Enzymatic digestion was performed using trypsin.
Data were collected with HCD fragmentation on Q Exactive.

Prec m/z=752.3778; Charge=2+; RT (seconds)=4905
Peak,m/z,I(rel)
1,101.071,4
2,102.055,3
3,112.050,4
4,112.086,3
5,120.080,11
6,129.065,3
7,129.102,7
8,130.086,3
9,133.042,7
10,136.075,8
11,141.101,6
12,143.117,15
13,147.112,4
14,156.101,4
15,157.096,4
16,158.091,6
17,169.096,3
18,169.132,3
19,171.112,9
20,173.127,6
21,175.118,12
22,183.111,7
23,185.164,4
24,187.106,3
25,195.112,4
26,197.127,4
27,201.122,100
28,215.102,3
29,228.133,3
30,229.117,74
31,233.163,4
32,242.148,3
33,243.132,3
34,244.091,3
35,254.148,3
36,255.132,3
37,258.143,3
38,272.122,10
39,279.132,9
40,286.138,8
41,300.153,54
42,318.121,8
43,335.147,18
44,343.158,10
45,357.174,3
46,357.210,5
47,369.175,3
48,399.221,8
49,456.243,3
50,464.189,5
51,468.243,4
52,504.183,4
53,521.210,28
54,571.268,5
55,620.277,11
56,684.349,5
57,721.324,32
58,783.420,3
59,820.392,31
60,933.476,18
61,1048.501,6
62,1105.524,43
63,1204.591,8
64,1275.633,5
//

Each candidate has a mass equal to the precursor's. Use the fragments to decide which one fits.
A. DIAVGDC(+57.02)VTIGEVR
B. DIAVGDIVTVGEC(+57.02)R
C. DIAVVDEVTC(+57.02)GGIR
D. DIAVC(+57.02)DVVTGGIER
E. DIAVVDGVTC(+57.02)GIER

Which one? B, DIAVGDIVTVGEC(+57.02)R. For the b and y ions, the match counts are 11 for A, 19 for B, 7 for C, 7 for D and 7 for E.

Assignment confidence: very high, 99%
Ions assigned: 175.118 is y1+; 335.147 is y2+; 464.189 is y3+; 521.210 is y4+; 620.277 is y5+; 721.324 is y6+; 820.392 is y7+; 933.476 is y8+; 1048.501 is y9+; 1105.524 is y10+; 1204.591 is y11+; 1275.633 is y12+; 229.117 is b2+; 300.153 is b3+; 399.221 is b4+; 456.243 is b5+; 571.268 is b6+; 684.349 is b7+; 783.420 is b8+; 158.091 is y1-NH3+; 318.121 is y2-NH3+; 504.183 is y4-NH3+; 201.122 is a2+; 129.102 is int VG-CO; 143.117 is int AV-CO; 157.096 is int VG; 171.112 is int AV; 228.133 is int AVG; 258.143 is int TVG; 272.122 is int VGD; 286.138 is int GDI; 343.158 is int AVGD; 357.210 is int VTVG; 102.055 is immonium E; 112.086 is immonium R-NH3; 133.042 is immonium C(cam)